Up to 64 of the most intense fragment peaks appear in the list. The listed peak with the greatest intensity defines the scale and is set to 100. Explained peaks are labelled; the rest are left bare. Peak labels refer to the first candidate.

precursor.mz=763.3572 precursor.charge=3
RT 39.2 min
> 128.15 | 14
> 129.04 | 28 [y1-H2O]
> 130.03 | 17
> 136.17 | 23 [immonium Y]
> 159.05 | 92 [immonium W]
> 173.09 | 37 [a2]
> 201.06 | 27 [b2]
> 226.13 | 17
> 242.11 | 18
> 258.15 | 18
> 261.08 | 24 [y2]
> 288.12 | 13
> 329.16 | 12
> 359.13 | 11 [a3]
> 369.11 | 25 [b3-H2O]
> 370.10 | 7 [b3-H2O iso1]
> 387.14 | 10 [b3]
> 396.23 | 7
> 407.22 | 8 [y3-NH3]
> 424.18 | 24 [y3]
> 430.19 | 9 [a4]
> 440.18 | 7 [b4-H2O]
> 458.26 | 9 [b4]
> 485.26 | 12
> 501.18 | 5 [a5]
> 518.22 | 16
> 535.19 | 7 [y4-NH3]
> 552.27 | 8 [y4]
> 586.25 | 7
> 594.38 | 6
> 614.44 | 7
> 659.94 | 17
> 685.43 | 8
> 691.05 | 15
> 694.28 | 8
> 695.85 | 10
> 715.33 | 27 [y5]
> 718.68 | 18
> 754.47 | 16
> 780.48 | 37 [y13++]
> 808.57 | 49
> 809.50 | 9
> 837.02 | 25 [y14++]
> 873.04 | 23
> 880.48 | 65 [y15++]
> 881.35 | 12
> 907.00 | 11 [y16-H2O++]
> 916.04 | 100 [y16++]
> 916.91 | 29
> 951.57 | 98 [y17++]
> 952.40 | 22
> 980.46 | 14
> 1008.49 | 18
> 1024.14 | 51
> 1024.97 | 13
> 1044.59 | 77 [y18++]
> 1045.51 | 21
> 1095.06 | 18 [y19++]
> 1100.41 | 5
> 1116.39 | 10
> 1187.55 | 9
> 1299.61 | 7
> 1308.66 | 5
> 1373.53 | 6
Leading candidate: VTWAASLGDRSENADYQYNK - 0.99
Modifications: none; Formula: C99H146N28O35; Calculated monoisotopic mass: 2287.0505 Da; Error: -0.3 ppm; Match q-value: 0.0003; Neutral mass: 2287.050 Da; Stretches of unproven order: G8-D15, N19-K20

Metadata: The sample was digested using trypsin. Spectra from Orbitrap Fusion, fragmentation method HCD. Fragment m/z values are accurate only to about 0.5.